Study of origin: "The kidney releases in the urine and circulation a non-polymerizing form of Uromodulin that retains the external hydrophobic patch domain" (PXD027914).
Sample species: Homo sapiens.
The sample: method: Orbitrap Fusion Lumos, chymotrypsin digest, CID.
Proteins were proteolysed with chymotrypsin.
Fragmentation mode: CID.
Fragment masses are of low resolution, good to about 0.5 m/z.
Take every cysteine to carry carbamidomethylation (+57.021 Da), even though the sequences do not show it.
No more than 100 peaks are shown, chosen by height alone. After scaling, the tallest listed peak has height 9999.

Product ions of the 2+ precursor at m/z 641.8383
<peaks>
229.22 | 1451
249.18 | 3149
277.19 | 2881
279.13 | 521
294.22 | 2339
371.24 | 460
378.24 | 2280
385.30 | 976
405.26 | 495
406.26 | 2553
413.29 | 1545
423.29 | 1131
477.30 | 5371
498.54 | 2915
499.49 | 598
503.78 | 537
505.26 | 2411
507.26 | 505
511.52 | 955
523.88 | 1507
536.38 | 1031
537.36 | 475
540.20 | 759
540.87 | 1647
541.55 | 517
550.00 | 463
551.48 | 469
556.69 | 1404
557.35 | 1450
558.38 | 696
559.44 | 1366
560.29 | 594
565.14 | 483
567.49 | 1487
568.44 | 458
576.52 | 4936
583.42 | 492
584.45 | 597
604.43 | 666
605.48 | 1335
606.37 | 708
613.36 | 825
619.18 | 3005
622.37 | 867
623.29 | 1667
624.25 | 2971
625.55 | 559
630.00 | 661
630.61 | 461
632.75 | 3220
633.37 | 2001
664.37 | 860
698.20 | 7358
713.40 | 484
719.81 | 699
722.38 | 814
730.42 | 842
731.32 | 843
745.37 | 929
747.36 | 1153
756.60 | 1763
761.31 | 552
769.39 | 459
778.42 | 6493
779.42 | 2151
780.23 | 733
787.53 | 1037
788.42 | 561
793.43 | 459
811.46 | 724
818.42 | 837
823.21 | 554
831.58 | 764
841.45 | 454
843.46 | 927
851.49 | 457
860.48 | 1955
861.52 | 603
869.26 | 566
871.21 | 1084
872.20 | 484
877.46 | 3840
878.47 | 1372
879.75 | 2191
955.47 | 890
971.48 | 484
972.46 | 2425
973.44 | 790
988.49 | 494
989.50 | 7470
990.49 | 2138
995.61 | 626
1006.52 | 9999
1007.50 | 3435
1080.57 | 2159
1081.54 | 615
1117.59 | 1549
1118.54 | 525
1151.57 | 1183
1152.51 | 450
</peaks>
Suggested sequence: YLEVNQLEKF - 99%
Formula: C60H91N13O18; Precursor mass error: +1.2 ppm; Backbone bonds with an ion: 8 of 9; Protein match: Lumican (LUM, P51884); Protein's organism: Homo sapiens; Observed mass: 1281.662 Da; Order not shown by the fragments: Y1-L2
Annotation: 249.18 = a2, 277.19 = b2, 294.22 = y2, 378.24 = a3, 405.26 = y3-H2O, 406.26 = b3, 423.29 = y3, 477.30 = a4, 503.78 = y8(2+), 505.26 = b4, 536.38 = y4, 537.36 = y4 13C, 559.44 = b9(2+), 619.18 = b5, 632.75 = prec-H2O(2+), 664.37 = y5, 730.42 = b6-NH3, 747.36 = b6, 761.31 = y6-NH3, 778.42 = y6, 779.42 = y6 13C, 843.46 = b7-NH3, 860.48 = b7, 861.52 = b7 13C, 877.46 = y7, 878.47 = y7 13C, 971.48 = b8-H2O, 972.46 = b8-NH3, 973.44 = b8-NH3 13C, 988.49 = y8-H2O, 989.50 = b8, 990.49 = b8 13C, 1006.52 = y8, 1007.50 = y8 13C, 1117.59 = b9, 1118.54 = b9 13C